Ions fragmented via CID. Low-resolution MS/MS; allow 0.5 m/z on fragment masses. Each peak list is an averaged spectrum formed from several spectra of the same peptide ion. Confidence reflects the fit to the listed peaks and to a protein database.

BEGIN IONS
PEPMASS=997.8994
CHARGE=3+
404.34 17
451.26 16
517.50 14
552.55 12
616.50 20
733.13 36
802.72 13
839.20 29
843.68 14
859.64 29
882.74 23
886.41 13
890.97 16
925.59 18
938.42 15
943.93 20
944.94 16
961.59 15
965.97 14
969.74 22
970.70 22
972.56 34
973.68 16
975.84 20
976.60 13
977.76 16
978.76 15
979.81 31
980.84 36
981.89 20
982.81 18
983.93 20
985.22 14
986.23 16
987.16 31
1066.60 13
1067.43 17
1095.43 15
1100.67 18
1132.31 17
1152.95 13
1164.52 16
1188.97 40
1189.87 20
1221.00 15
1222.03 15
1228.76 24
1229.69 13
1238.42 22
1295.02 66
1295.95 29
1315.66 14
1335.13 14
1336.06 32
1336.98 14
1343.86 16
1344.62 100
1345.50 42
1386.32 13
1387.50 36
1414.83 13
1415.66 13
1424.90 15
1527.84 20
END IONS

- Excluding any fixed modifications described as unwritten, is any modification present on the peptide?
  Yes. To be listed: an iTRAQ 8-plex tag on the N-terminus and an iTRAQ 8-plex tag on K22.

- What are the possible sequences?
  [iTRAQ8plex]-VLVNIEQQSPDIAQGVHGHLTK[iTRAQ8plex] (0.99)

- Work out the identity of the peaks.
  y21 2+ (1295.02); y19 2+ (1188.97); y11 2+ (733.13); b6 (972.56); y13 2+ (839.20); y5 (859.64); b8 (1228.76); y14 2+ (882.74); y20 2+ (1238.42); b11 (1527.84); b3 (616.50); b7 (1100.67); b1 (404.34); b17 2+ (1067.43); y1 (451.26); b6 M+1 (973.68); b20 2+ (1221.00); b5 (843.68); b9 (1315.66); b2 (517.50); b8 M+1 (1229.69); y2 (552.55)

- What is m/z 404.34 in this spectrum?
  The peak at m/z 404.34 is the ion b1, which here means the first residue (V), charge 1+.